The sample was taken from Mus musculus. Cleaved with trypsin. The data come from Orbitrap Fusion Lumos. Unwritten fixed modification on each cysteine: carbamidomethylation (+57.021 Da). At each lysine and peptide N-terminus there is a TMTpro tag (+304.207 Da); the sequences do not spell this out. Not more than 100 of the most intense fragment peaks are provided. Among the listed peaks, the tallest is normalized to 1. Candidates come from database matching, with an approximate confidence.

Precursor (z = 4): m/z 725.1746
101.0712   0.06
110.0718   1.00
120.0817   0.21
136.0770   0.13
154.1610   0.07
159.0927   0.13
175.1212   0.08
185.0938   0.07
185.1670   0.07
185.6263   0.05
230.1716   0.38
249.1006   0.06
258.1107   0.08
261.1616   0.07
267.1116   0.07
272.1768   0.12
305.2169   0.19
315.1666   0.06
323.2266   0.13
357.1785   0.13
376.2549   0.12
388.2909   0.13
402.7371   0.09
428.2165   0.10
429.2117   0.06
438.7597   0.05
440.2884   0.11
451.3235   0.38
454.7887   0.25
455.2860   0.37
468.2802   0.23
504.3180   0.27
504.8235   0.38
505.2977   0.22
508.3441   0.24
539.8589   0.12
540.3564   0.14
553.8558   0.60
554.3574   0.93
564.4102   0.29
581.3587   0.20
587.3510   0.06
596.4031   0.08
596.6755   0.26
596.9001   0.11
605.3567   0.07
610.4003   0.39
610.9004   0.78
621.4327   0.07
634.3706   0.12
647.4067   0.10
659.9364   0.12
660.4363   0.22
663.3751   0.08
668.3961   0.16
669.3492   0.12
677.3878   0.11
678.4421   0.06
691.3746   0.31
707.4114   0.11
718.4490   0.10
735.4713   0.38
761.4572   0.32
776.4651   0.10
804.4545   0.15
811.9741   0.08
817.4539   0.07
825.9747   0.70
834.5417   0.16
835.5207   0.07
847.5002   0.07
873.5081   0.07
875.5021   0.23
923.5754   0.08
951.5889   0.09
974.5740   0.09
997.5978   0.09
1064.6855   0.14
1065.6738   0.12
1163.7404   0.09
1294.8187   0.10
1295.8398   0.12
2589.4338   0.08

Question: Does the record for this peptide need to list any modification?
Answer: No reportable modification.

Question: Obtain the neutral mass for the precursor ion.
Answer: The expression (m/z − 1.00728) × 4 evaluates to 2896.669 Da.

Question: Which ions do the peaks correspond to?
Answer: imm(H) 110.0718, b9(2+) 825.9747, y5 735.4713, y1 451.3235, b8(2+) 761.4572, b3 691.3746, b10(3+) 596.6755, y2 508.3441, b5 875.5021, y4-18 660.4363, b2 505.2977, intact tag 305.2169, y6 834.5417, b4 804.4545, imm(W) 159.0927, imm(Y) 136.0770, b1 376.2549, b11(3+) 634.3706, int(KDE) 677.3878, a4 776.4651, int(VKD) 647.4067, y5-17 718.4490, y7 997.5978, b6 974.5740, a3 663.3751, y3 621.4327, a5 847.5002, b9-17(2+) 817.4539, y4 678.4421

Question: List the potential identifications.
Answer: AEWLAVKDEHLYVGGLGK (almost certain)

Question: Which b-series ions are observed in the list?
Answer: b1, b2, b3, b4, b5, b6, b8, b9, b10 and b11.